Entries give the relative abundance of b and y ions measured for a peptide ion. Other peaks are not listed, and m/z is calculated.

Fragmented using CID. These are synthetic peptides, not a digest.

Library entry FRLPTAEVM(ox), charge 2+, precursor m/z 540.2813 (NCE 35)
166.053 : 25 y1
265.122 : 40 y2
304.177 : 13 b2
394.164 : 6 y3
408.224 : 4 b7^2
417.261 : 21 b3
457.758 : 24 b8^2
465.201 : 9 y4
514.314 : 2 b4
566.249 : 2 y5
615.361 : 10 b5
663.302 : 19 y6
686.398 : 27 b6
776.386 : 17 y7
815.441 : 66 b7
914.509 : 100 b8

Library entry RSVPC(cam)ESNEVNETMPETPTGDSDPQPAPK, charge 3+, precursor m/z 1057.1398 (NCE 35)
315.203 : 1 y3
343.209 : 3 b3
412.255 : 8 y4
579.764 : 1 b10^2
605.291 : 7 y12^2
637.367 : 32 y6
655.815 : 6 y13^2
701.307 : 7 b12^2
720.336 : 4 y14^2
729.335 : 3 b6
751.831 : 17 b13^2
752.394 : 6 y7
768.862 : 100 y15^2
816.367 : 3 b7
817.351 : 30 b14^2
834.383 : 14 y16^2
839.426 : 6 y8
865.877 : 3 b15^2
884.907 : 4 y17^2
930.410 : 10 b8
949.428 : 4 y18^2
954.453 : 3 y9
980.922 : 39 b17^2
1006.449 : 6 y19^2
1011.474 : 8 y10
1029.449 : 2 b18^2
1079.973 : 1 b19^2
1108.483 : 1 b20^2
1112.522 : 3 y11
1158.521 : 12 b10
1165.997 : 2 b21^2
1177.526 : 2 y22^2
1209.575 : 53 y12
1267.026 : 21 b23^2
1272.564 : 3 b11
1310.622 : 11 y13
1365.579 : 1 y25^2
1379.582 : 11 b25^2
1401.606 : 4 b12
1414.105 : 13 y26^2
1439.665 : 1 y14
1463.640 : 10 y27^2
1502.654 : 6 b13
1536.718 : 70 y15
1633.694 : 46 b14
1667.758 : 3 y16
1859.790 : 1 b16
1960.838 : 2 b17

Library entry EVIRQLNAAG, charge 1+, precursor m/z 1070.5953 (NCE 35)
445.241 : 2 y5
498.303 : 34 b4
626.362 : 13 b5
729.400 : 18 y7
739.446 : 13 b6
842.484 : 11 y8
853.489 : 33 b7
924.526 : 31 b8
941.553 : 100 y9
995.563 : 52 b9

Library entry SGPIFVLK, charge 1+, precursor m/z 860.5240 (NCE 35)
260.197 : 3 y2
355.198 : 11 b4
359.265 : 32 y3
502.266 : 51 b5
506.334 : 49 y4
601.334 : 100 b6
619.418 : 3 y5
714.419 : 77 b7
716.471 : 31 y6
773.492 : 5 y7

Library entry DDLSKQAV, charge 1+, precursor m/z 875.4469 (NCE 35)
317.182 : 2 y3
344.145 : 9 b3
431.177 : 39 b4
445.277 : 12 y4
532.309 : 12 y5
559.272 : 22 b5
645.393 : 36 y6
687.331 : 96 b6
758.368 : 100 b7
760.420 : 31 y7

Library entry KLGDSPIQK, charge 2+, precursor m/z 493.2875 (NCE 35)
147.113 : 5 y1
242.186 : 8 b2
243.158 : 1 y4^2
275.171 : 6 y2
299.208 : 3 b3
356.205 : 1 b7^2
388.255 : 2 y3
414.235 : 36 b4
420.235 : 2 b8^2
429.240 : 2 y8^2
485.308 : 100 y4
501.267 : 4 b5
572.340 : 58 y5
598.320 : 4 b6
687.367 : 5 y6
711.404 : 28 b7
744.389 : 77 y7
839.462 : 25 b8
857.473 : 79 y8

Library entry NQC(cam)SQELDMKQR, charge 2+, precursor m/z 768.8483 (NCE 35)
243.109 : 8 b2
303.178 : 14 y2
395.716 : 2 y6^2
403.139 : 13 b3
431.272 : 19 y3
460.237 : 1 y7^2
490.171 : 5 b4
524.266 : 4 y8^2
562.313 : 100 y4
567.782 : 4 y9^2
617.763 : 5 b10^2
618.230 : 8 b5
647.798 : 53 y10^2
677.340 : 49 y5
711.827 : 49 y11^2
747.273 : 19 b6
790.424 : 36 y6
860.357 : 7 b7
919.467 : 39 y7
975.384 : 25 b8
1047.525 : 22 y8
1106.424 : 5 b9
1134.557 : 47 y9
1234.519 : 5 b10
1294.588 : 48 y10
1362.578 : 10 b11

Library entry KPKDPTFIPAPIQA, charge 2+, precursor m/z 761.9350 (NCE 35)
226.155 : 1 b2
354.250 : 1 b3
428.250 : 32 y4
469.277 : 10 b4
499.287 : 3 y5
512.795 : 4 b9^2
548.313 : 5 b10^2
566.330 : 2 b5
596.340 : 85 y6
649.361 : 7 y12^2
653.382 : 21 b12^2
667.377 : 6 b6
697.888 : 16 y13^2
709.424 : 26 y7
717.411 : 51 b13^2
814.446 : 19 b7
856.493 : 2 y8
927.530 : 100 b8
1024.583 : 5 b9
1054.593 : 18 y10
1095.620 : 53 b10
1169.620 : 4 y11
1192.672 : 1 b11
1297.715 : 9 y12
1305.757 : 16 b12

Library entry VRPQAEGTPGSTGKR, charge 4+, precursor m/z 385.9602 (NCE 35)
234.801 : 7 y7^3
241.148 : 6 b4^2
256.177 : 19 b2
268.484 : 6 y8^3
276.666 : 42 b5^2
303.214 : 2 y2
330.505 : 2 y10^3
341.188 : 60 b6^2
351.698 : 37 y7^2
354.184 : 7 y11^3
369.698 : 5 b7^2
402.222 : 10 y8^2
420.222 : 11 b8^2
429.221 : 62 y13^3
430.733 : 100 y9^2
481.288 : 17 b4
495.254 : 34 y10^2
530.773 : 12 y11^2
552.325 : 11 b5
681.368 : 2 b6